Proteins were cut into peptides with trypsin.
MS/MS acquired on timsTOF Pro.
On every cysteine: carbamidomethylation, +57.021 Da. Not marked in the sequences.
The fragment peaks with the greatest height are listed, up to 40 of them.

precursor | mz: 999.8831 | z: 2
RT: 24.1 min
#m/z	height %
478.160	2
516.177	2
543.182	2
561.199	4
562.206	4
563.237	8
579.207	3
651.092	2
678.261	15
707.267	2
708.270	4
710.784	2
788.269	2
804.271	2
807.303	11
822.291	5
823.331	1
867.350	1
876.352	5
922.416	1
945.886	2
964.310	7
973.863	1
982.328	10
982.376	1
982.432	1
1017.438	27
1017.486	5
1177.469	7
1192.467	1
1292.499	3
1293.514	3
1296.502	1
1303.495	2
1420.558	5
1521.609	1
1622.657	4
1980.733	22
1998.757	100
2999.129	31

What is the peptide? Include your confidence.
SCETTQDCPLEDGCGNR (confidence 99%)

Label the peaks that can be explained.
b4: 478.160
b5-H2O: 561.199
y5: 563.237
b5: 579.207
y6: 678.261
b6: 707.267
y12 2+: 710.784
b7-H2O: 804.271
y7: 807.303
b7: 822.291
y15-H2O 2+: 867.350
y15 2+: 876.352
b8-H2O: 964.310
b8: 982.328
y9: 1017.438
y10: 1177.469
b10: 1192.467
y11: 1292.499
b11-H2O: 1303.495
y12: 1420.558
y13: 1521.609
y14: 1622.657
precursor: 1998.757

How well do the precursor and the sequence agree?
The calculated m/z comes out at 999.8829, for an error of +0.2 ppm.